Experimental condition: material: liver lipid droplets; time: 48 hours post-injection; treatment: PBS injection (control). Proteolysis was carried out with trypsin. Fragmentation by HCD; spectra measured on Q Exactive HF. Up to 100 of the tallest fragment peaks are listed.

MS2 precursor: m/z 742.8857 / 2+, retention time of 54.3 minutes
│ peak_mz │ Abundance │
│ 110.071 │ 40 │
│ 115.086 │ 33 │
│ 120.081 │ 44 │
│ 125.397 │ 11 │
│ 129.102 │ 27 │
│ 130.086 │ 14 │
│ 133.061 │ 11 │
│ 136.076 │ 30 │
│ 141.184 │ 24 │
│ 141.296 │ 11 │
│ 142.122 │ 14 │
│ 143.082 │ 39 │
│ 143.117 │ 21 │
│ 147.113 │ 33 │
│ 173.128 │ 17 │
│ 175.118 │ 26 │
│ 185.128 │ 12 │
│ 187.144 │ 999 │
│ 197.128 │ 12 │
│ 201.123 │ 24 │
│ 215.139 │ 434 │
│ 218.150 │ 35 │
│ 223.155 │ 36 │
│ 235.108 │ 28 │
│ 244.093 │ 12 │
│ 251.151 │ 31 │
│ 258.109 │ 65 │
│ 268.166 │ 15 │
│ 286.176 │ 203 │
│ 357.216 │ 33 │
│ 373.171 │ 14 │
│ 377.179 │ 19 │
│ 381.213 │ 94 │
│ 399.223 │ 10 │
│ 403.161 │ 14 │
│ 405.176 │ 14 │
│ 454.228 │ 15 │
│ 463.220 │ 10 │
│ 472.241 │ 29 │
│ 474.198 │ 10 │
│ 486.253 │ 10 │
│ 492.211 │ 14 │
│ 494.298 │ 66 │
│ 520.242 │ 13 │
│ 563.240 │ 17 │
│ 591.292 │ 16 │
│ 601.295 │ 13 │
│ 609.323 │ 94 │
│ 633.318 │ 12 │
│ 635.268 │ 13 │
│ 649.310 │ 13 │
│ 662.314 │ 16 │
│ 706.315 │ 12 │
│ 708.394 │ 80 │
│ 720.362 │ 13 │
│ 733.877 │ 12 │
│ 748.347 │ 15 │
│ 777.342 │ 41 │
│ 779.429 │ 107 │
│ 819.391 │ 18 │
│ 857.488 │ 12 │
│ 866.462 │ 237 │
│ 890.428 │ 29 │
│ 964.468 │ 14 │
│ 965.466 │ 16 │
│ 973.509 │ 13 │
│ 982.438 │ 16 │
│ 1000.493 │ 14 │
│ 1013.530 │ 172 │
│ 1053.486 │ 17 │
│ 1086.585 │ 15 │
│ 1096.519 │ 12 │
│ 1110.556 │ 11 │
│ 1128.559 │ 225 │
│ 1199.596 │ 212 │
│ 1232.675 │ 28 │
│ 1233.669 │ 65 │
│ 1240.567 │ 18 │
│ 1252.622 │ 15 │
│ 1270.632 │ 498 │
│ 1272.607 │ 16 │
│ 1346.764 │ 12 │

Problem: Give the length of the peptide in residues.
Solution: Peptide length = 14 residues.

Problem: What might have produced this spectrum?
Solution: TIAADFSAVDIYAK (prob. 99%)

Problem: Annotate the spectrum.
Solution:
m/z 115.086: internal AA-CO
m/z 120.081: imm F
m/z 129.102: y1-H2O
m/z 130.086: y1-NH3
m/z 136.076: imm Y
m/z 143.082: internal AA
m/z 147.113: y1
m/z 185.128: internal IA
m/z 187.144: a2
m/z 197.128: b2-H2O
m/z 201.123: y2-NH3
m/z 215.139: b2
m/z 218.150: y2
m/z 235.108: internal FS
m/z 258.109: internal AAD
m/z 268.166: b3-H2O
m/z 286.176: b3
m/z 357.216: b4
m/z 373.171: internal SAVD
m/z 381.213: y3
m/z 399.223: internal AVDI
m/z 405.176: internal AADF
m/z 454.228: b5-H2O
m/z 463.220: internal DIYA
m/z 472.241: b5
m/z 494.298: y4
m/z 591.292: y11-H2O²⁺
m/z 601.295: b6-H2O
m/z 609.323: y5
m/z 708.394: y6
m/z 733.877: prec-H2O²⁺
m/z 779.429: y7
m/z 866.462: y8
m/z 1013.530: y9
m/z 1110.556: y10-H2O
m/z 1128.559: y10
m/z 1199.596: y11
m/z 1252.622: y12-H2O
m/z 1270.632: y12

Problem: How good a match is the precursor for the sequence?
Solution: By calculation the m/z is 742.8852, which means an error of +0.7 ppm.

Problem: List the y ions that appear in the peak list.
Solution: y1, y2, y3, y4, y5, y6, y7, y8, y9, y10, y11 and y12.

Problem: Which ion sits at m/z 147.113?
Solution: m/z 147.113 is labelled y1, which refers to the last residue (K), charge 1+.